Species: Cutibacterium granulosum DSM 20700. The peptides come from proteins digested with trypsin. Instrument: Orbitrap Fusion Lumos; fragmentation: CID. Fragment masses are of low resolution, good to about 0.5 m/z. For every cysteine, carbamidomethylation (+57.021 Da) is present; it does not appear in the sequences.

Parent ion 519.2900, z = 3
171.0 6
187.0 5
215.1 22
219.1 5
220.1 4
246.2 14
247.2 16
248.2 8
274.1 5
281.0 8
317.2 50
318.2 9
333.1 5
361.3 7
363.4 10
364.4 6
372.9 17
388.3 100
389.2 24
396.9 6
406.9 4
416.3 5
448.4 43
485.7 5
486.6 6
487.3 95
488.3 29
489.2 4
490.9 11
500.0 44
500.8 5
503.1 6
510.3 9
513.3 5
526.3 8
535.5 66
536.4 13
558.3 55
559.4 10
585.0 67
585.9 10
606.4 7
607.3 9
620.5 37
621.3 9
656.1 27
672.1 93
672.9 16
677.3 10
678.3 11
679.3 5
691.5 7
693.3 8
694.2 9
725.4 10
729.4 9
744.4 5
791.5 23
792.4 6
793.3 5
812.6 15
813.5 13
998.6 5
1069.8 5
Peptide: VAGRPMLSWAVAAAR (confident, 99%)
Calculated monoisotopic mass: 1554.8453 Da; Explained intensity: 63%; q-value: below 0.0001; Protein: Bifunctional protein GlmU (glmU, A0A9X5LSL4); Residues whose order the peaks leave open: G3-L7
Assignments:
246.2  y2
317.2  y3
388.3  y4
487.3  y5
558.3  y6
744.4  y7
372.9  y7++
416.3  y8++
693.3  y13++
729.4  y14++
171.0  b2
725.4  b7
363.4  b7++
812.6  b8
406.9  b8++
998.6  b9
500.0  b9++
535.5  b10++
585.0  b11++
620.5  b12++
691.5  b14++
490.9  b9-H2O++
526.3  b10-H2O++
656.1  b13++ or y12-H2O++
389.2  y4 13C
488.3  y5 13C
559.4  y6 13C